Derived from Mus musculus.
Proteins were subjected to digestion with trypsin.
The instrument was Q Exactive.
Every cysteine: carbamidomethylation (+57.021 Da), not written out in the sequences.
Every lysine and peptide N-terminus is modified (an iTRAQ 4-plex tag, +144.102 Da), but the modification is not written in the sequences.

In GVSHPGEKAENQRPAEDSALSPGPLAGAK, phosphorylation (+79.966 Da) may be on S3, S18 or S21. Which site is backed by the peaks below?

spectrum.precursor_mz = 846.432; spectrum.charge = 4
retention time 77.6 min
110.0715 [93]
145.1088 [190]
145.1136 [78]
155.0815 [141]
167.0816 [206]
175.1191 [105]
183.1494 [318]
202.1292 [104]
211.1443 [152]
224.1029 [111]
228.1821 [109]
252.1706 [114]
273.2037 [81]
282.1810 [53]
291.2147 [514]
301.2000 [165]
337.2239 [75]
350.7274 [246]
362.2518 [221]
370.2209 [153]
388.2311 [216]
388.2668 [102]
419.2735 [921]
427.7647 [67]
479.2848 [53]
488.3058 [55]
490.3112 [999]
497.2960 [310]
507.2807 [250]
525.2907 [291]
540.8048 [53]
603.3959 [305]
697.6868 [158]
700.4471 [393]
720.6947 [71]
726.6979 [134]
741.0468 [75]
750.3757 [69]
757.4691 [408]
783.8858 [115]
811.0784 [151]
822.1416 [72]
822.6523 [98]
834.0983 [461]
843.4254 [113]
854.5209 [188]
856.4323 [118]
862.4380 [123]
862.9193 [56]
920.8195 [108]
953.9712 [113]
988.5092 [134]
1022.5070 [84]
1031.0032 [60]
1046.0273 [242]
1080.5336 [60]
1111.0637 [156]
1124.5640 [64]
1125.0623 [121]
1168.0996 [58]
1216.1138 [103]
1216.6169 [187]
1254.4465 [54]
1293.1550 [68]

Placement on S21 fits b18^3+ at 726.6979, b19^3+ at 750.3757 and b19^2+ at 1125.0623; placement on S18 does not. ion(s): b3 at 388.2311, b4 at 525.2907 and b17^2+ at 1046.0273 | fits: S21 | does not fit: S3. It sits on S21: GVSHPGEKAENQRPAEDSALS[Phospho]PGPLAGAK.

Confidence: 85%
Next best: GVSHPGEKAENQRPAEDS[Phospho]ALSPGPLAGAK (10%)
Peak assignments for the leading candidate:
m/z 110.0715: imm H
m/z 145.1088: whole tag
m/z 155.0815: internal-PG
m/z 183.1494: internal-PL-28
m/z 202.1292: b1
m/z 211.1443: internal-PL
m/z 273.2037: a2
m/z 282.1810: internal-PLA
m/z 291.2147: y1
m/z 301.2000: b2
m/z 350.7274: y6^2+
m/z 362.2518: y2
m/z 370.2209: b3-18
m/z 388.2311: b3
m/z 419.2735: y3
m/z 427.7647: y8^2+
m/z 490.3112: y4
m/z 497.2960: a4
m/z 507.2807: b4-18
m/z 525.2907: b4
m/z 540.8048: b8^2+
m/z 603.3959: y5
m/z 697.6868: b17^3+
m/z 700.4471: y6
m/z 726.6979: b18^3+
m/z 750.3757: b19^3+
m/z 757.4691: y7
m/z 854.5209: y8
m/z 988.5092: b16^2+
m/z 1046.0273: b17^2+
m/z 1080.5336: b18-18^2+
m/z 1125.0623: b19^2+
m/z 1216.1138: b21-98^2+
m/z 1216.6169: b21-98^2+ iso1
m/z 1293.1550: b23-98^2+